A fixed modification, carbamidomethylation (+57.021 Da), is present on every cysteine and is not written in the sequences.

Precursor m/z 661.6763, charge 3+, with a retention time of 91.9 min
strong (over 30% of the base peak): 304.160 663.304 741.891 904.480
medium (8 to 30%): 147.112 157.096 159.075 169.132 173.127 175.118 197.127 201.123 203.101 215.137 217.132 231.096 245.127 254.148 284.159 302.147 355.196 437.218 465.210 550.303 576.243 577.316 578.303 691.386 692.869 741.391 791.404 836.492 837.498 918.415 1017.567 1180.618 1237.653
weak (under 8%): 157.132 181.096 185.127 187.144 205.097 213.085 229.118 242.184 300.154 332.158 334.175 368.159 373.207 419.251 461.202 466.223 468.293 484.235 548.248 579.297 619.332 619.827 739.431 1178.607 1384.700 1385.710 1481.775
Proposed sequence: ASLTEPFGYILKPFDER
Confidence: 0.99
Alternatives: none in contention
Elemental formula: C93H139N21O27 | Intensity explained: 73% | Backbone bonds with an ion: 12 of 16 | Precursor neutral mass: 1982.007 Da | Order taken from the database: A1-S2, L3-T4, P13-D15
Annotation:
ion	m/z
b2	159.075
internal-SL-CO	173.127
y1	175.118
internal-LT-CO	187.144
internal-LT-H2O	197.127
internal-SL	201.123
internal-TE-CO	203.101
internal-FG	205.097
internal-TE-H2O	213.085
internal-LT	215.137
internal-PF-CO	217.132
internal-TE	231.096
internal-LK	242.184
internal-PF	245.127
b3-H2O	254.148
internal-PFG	302.147
y2	304.160
y5²⁺	332.158
internal-GYI	334.175
b4-H2O	355.196
internal-FGY	368.159
b4	373.207
internal-PFGY	465.210
b5-H2O	484.235
y4-H2O	548.248
y10²⁺	619.332
y5	663.304
y11²⁺	692.869
y12²⁺	741.391
y12²⁺ iso1	741.891
y6	791.404
y7	904.480
y8	1017.567
y9	1180.618
y10	1237.653
y11	1384.700
y11 iso1	1385.710
y12	1481.775

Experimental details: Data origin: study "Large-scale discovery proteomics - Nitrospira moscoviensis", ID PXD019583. The sample is from Nitrospira moscoviensis. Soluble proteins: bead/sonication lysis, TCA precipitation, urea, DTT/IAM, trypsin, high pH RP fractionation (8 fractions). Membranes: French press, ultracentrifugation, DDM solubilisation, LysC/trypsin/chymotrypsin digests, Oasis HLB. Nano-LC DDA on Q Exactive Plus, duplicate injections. Experimental condition: run type: fraction series; strain: M-1; genome: NZ_CP011801.1; material: cells; medium: NOB mineral salts medium with nitrite; setting: membrane bioreactor, steady state; extract: soluble protein fraction, high pH reversed-phase fractionated; fraction: high pH fraction 6. The peptides come from proteins digested with trypsin.